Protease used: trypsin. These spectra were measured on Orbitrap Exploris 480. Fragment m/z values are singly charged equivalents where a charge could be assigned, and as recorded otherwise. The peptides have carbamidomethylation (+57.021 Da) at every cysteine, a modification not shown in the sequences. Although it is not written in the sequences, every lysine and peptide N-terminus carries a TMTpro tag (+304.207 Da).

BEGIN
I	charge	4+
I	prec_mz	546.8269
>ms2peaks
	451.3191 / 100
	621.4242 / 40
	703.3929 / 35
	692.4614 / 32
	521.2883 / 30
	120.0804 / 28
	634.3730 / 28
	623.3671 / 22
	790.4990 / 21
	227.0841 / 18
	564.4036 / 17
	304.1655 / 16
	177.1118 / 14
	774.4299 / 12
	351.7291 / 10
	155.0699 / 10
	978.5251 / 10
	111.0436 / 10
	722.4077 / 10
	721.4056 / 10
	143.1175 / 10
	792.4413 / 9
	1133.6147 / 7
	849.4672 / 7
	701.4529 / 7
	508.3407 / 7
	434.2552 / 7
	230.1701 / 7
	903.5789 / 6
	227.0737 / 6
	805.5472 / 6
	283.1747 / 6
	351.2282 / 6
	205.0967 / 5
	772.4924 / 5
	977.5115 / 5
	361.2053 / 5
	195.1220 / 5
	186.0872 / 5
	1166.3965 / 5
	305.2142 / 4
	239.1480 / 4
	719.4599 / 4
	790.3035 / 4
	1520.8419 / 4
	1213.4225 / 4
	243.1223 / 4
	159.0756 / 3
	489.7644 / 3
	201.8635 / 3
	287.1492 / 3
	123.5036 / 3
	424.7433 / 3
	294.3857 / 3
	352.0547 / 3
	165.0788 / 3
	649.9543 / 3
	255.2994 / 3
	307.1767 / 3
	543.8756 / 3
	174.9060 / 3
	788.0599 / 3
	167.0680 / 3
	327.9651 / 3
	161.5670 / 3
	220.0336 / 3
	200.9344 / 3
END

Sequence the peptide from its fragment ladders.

The precursor at m/z 546.8269, charge 4+, has a neutral mass of 2183.278 Da.

y series (read from the C-terminus; start 19.018, water plus a proton):
y1 451.3191: +432.3013 = K(+304.21)
y2 564.4036: +113.0845 = L/I
y3 621.4242: +57.0206 = G
y4 692.4614: +71.0372 = A
y5 805.5472: +113.0858 = L/I
Difference between MH+ and the last y ion: 1378.74 = a gap of unknown composition

Reading from the N-terminal end, the b series starts at a proton (1.007):
b1 434.2552: +433.2479 = E with the terminal +304.21
b2 521.2883: +87.0331 = S
b3 634.3730: +113.0847 = L/I
b4 721.4056: +87.0326 = S
b5 792.4413: +71.0357 = A
b6 849.4672: +57.0259 = G
b 1133.6147: +284.1475 = a mass that would fit Q + R

b 1133.6147 plus y 805.5472 differs from the neutral mass plus two protons by 246.13 = a mass that would fit F + V

The steps fix ESLSAG[284.1475 Da][246.13 Da]LAGLK, where a mass stands for residues that they leave open. Read L as L or I.

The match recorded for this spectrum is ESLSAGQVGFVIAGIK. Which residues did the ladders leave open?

Gap 284.1475 -> QVG (284.148)
Gap 246.13 -> FV (246.137)
Calculated mass 2183.281 Da; observed 2183.278 Da.

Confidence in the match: 99%
Assignments: 120.08 -> Imm-F | 159.08 -> int SA | 186.09 -> int GQ | 205.10 -> int GF | 304.17 -> int VGF | 305.21 -> cleaved tag | 434.26 -> b1 | 451.32 -> y1 | 521.29 -> b2 | 564.40 -> y2 | 621.42 -> y3 | 634.37 -> b3 | 692.46 -> y4 | 703.39 -> b4-H2O | 721.41 -> b4 | 774.43 -> b5-H2O | 792.44 -> b5 | 805.55 -> y5 | 849.47 -> b6 | 1133.61 -> b9